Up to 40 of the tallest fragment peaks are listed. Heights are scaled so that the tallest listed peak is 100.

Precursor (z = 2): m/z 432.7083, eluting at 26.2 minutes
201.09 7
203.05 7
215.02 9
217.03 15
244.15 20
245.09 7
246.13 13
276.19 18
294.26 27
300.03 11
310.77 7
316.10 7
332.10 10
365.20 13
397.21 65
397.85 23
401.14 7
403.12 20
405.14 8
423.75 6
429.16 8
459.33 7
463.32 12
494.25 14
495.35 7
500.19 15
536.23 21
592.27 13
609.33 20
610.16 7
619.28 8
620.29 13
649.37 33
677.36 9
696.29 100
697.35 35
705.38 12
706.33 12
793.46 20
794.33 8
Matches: {"APSDEAFK": "secure"}
Molecular formula: C38H57N9O14
Calculated monoisotopic mass: 863.4025 Da
Precursor error: -0.5 ppm
Intensity explained: 54%
Cleavages seen: 6 of 7
Observed mass: 863.402 Da
Cleavage: one end was not made by the enzyme
Order not shown by the fragments: F7-K8
Identified fragments: {"276.19": "y2-H2O", "294.26": "y2", "365.20": "y3", "397.21": "y7(2+)", "423.75": "precursor-H2O(2+)", "494.25": "y4", "500.19": "b5", "592.27": "y5-NH3", "609.33": "y5", "610.16": "y5 M+1", "696.29": "y6", "697.35": "y6 M+1", "793.46": "y7", "794.33": "y7 M+1"}

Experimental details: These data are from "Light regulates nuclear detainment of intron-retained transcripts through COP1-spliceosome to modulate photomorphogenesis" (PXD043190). Source organism: Arabidopsis thaliana. Sample details: genotype: DCS5 overexpression (YFP tag); treatment: immunoprecipitation bait DCS5 (YFP tag). Digested with trypsin. Recorded with HCD fragmentation (instrument: Orbitrap Fusion). Fragment m/z values are accurate only to about 0.5.